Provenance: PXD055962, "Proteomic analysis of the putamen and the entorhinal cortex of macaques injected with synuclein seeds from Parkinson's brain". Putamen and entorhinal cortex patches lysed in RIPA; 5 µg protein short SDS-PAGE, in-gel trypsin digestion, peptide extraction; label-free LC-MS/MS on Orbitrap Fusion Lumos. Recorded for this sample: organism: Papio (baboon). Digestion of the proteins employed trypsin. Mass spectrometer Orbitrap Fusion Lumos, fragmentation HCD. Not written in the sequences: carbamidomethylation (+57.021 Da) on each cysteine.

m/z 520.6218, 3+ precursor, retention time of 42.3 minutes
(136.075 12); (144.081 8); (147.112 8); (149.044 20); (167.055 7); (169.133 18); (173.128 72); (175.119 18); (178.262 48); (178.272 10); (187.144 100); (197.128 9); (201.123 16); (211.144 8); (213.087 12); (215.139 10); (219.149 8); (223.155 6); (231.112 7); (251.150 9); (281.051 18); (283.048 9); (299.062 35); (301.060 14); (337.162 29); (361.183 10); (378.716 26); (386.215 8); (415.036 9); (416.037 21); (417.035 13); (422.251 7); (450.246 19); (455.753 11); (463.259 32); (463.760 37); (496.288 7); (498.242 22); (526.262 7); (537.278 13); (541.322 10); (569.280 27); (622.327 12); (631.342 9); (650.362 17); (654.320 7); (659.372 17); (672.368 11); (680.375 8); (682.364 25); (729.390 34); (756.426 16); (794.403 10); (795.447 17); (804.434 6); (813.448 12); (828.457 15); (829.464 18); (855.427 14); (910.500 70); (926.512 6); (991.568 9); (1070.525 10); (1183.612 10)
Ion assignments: y1 = 147.112 | a2 = 173.128 | b2 = 201.123 | AQH internal = 337.162 | y8^2 = 378.716 | LAQH internal = 450.246 | y10^2 = 455.753 | b5 = 537.278 | b6 = 650.362 | y7 = 659.372 | y14^2 = 680.375 | y8 = 756.426 | b8 = 804.434 | y9 = 813.448 | y10 = 910.500
Putative peptide: SLAQHIPGPGGIEGVK, probability 90%
Molecular formula: C69H114N20O21; Monoisotopic mass: 1558.8467 Da; Intensity explained: 30%; Measured neutral mass: 1558.844 Da
Another precursor seems to contribute: TITGFQTHTTPVLLAHGER/4 at m/z 520.53, with y1 = 175.119 | b2 = 215.139 | y3 = 361.183 | y4 = 498.242 | y5 = 569.280 | y6 = 682.364 | y7 = 795.447 | y9 = 991.568